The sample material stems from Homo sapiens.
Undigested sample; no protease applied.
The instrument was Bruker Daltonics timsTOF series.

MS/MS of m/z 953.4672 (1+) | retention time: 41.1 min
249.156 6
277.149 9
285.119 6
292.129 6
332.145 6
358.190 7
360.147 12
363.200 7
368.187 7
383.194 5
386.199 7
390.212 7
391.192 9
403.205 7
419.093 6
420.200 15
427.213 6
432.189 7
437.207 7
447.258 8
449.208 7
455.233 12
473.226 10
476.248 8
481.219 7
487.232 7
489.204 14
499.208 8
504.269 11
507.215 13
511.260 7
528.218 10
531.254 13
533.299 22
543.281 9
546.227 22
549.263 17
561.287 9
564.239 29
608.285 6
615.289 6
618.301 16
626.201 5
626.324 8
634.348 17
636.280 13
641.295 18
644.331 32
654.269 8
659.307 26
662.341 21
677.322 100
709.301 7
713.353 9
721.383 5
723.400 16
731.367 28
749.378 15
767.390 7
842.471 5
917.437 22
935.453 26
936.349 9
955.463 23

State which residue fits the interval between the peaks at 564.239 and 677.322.
The peaks are 113.083 apart, matching leucine or isoleucine (L/I) with residue mass 113.084.

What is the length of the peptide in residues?
The peptide is 9 residues long.

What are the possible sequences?
YILGGGTSW
Estimated confidence: 99%

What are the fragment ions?
292.129  y2
507.215  y5
564.239  y6
677.322  y7
277.149  b2
447.258  b4
504.269  b5
561.287  b6
662.341  b7
749.378  b8
432.189  y4-H2O
489.204  y5-H2O
546.227  y6-H2O
659.307  y7-H2O
543.281  b6-H2O
644.331  b7-H2O
731.367  b8-H2O
249.156  a2
533.299  a6
634.348  a7
721.383  a8
935.453  p-H2O

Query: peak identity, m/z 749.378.
mz=749.378; ion=b8; description=the first 8 residues (YILGGGTS), charge 1+

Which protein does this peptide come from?
Kelch domain-containing protein 10 (KLHDC10, Q6PID8), residues 273 to 281.

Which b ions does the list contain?
b2, b4, b5, b6, b7 and b8.

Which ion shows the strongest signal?
m/z 677.322, ion y7, the last 7 residues (LGGGTSW), charge 1+.